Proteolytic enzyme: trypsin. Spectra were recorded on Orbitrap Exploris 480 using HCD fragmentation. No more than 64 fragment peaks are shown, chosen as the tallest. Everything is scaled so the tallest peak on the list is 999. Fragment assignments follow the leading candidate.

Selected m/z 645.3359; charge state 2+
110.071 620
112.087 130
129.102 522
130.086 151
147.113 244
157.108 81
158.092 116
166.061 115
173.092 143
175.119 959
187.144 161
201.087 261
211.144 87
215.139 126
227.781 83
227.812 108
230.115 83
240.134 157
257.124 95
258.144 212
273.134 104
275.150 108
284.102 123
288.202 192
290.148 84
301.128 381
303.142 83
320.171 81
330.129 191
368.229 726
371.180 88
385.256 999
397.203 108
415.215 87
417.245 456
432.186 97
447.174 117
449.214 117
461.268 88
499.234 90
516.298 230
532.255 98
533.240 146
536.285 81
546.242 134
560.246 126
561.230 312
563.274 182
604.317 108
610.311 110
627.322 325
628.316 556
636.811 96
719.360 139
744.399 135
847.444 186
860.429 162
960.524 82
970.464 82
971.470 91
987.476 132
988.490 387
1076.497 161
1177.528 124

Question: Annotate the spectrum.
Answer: 147.11 (y1 +K) | 719.36 (y6) | 847.44 (y7 +K) | 960.52 (y8 +L) | 201.09 (b2 +AE) | 330.13 (b3 +E) | 129.10 (y1-H2O) | 130.09 (y1-NH3) | 258.14 (y2-H2O) | 536.29 (y9-H2O++) | 563.27 (b10-H2O++) | 173.09 (a2) | 636.81 (precursor-NH3++)

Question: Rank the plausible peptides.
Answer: AEELKDTVQEK, fairly confident, 90%

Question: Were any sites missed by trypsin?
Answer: 1 in total, after K5.